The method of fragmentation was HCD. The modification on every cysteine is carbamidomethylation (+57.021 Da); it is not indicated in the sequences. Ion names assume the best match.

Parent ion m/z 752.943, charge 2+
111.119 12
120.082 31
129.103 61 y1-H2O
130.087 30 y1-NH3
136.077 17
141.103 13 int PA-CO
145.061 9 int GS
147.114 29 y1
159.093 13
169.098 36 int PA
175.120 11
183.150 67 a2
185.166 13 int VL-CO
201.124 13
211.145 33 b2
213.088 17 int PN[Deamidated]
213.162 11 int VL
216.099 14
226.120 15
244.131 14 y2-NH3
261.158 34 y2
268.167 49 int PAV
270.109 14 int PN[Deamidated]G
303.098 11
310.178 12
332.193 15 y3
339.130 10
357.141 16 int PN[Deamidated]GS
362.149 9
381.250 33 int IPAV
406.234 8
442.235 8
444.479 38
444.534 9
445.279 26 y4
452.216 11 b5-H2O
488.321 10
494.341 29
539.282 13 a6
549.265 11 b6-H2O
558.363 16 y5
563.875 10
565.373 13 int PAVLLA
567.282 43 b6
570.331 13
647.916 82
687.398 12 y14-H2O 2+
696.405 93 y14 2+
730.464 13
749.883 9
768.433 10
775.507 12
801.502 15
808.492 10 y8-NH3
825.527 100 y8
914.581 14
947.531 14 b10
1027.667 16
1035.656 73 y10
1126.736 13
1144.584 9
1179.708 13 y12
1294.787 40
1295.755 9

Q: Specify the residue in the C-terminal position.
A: Lysine [K].

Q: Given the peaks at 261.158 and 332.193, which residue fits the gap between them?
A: The residue mass of alanine (A) is 71.037, which matches the gap of 71.035.

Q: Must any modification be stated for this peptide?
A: Yes, it is modified: deamidation on N3.

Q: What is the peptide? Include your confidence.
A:
- LPN[Deamidated]GSPIPAVLLANK | 99%